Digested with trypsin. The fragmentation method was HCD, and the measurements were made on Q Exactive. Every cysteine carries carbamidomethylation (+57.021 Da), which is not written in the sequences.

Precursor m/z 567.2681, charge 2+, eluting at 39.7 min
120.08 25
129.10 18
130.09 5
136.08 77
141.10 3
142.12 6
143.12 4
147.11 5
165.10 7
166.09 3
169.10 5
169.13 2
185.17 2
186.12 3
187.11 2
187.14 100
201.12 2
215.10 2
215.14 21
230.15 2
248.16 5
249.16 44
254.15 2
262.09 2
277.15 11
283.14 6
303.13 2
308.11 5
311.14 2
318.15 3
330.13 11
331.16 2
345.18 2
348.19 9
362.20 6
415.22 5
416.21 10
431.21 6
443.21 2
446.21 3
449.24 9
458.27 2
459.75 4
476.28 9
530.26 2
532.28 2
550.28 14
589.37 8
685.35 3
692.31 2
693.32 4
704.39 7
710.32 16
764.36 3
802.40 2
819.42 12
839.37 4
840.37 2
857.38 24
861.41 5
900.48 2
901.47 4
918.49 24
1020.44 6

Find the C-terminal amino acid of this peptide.
K, that is, lysine.

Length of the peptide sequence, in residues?
The peptide is 9 residues long.

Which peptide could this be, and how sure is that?
LYFCTSNTK (confidence 99%)

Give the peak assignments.
120.08 (immonium F) | 129.10 (y1-H2O+) | 130.09 (y1-NH3+) | 136.08 (immonium Y) | 147.11 (y1+) | 230.15 (y2-H2O+) | 248.16 (y2+) | 249.16 (a2+) | 262.09 (int. CT) | 277.15 (b2+) | 283.14 (int. YF-CO) | 303.13 (int. TSN) | 308.11 (int. FC) | 311.14 (int. YF) | 345.18 (y3-NH3+) | 362.20 (y3+) | 449.24 (y4+) | 532.28 (y5-H2O+) | 550.28 (y5+) | 692.31 (y6-H2O+) | 710.32 (y6+) | 839.37 (y7-H2O+) | 857.38 (y7+) | 1020.44 (y8+)